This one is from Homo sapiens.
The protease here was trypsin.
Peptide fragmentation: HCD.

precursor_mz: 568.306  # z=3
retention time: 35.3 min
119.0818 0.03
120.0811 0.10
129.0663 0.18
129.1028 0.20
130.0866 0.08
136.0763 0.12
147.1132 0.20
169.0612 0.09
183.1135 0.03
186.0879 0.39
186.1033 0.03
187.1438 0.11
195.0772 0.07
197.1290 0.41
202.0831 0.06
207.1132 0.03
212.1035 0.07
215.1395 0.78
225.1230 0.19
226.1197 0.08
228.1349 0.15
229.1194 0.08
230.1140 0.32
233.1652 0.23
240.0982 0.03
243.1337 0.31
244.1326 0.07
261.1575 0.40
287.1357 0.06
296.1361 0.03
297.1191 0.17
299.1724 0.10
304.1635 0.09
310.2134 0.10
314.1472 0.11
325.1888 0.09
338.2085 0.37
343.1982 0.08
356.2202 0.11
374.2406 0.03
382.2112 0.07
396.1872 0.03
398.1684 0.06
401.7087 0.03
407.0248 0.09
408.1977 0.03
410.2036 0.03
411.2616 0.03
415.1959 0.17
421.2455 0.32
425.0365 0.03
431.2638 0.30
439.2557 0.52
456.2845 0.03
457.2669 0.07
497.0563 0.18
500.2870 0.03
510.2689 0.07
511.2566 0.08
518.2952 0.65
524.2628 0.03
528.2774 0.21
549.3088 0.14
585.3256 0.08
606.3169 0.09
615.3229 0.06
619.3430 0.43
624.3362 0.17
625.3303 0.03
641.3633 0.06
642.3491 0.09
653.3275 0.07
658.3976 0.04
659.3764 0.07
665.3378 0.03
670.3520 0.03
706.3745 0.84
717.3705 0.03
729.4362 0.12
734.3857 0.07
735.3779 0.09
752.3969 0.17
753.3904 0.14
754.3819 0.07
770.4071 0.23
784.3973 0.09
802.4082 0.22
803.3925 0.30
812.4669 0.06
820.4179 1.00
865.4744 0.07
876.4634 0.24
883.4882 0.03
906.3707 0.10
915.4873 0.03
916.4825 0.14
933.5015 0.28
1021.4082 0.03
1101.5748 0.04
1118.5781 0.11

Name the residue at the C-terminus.
Lysine [K].

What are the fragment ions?
147.1132 → y(1)
261.1575 → y(2)
374.2406 → y(3)
431.2638 → y(4)
518.2952 → y(5)
619.3430 → y(6)
706.3745 → y(7)
820.4179 → y(8)
933.5015 → y(9)
1118.5781 → y(11)
243.1337 → b(2)
356.2202 → b(3)
457.2669 → b(4)
585.3256 → b(5)
642.3491 → b(6)
770.4071 → b(7)
883.4882 → b(8)
129.1028 → y(1)-H2O
130.0866 → y(1)-NH3
244.1326 → y(2)-NH3
500.2870 → y(5)-H2O
802.4082 → y(8)-H2O
803.3925 → y(8)-NH3
401.7087 → y(8)-H2O(2+)
915.4873 → y(9)-H2O
916.4825 → y(9)-NH3
665.3378 → y(13)-H2O(2+)
225.1230 → b(2)-H2O
338.2085 → b(3)-H2O
439.2557 → b(4)-H2O
624.3362 → b(6)-H2O
752.3969 → b(7)-H2O
865.4744 → b(8)-H2O
215.1395 → a(2)
186.0879 → int. QG
202.0831 → int. NS
212.1035 → int. TQ-H2O
228.1349 → int. IN
230.1140 → int. TQ
287.1357 → int. TQG
299.1724 → int. GQI
314.1472 → int. QGQ
325.1888 → int. LTQ-H2O
343.1982 → int. LTQ
415.1959 → int. TQGQ
456.2845 → int. ILTQ

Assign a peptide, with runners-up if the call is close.
EILTQGQINSTSGLNK
How sure: confident, 99%

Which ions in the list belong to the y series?
y1, y2, y3, y4, y5, y6, y7, y8, y9 and y11.

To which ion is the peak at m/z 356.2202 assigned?
mz=356.2202; ion=b(3); description=the first 3 residues (EIL), charge 1+

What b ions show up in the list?
b2, b3, b4, b5, b6, b7 and b8.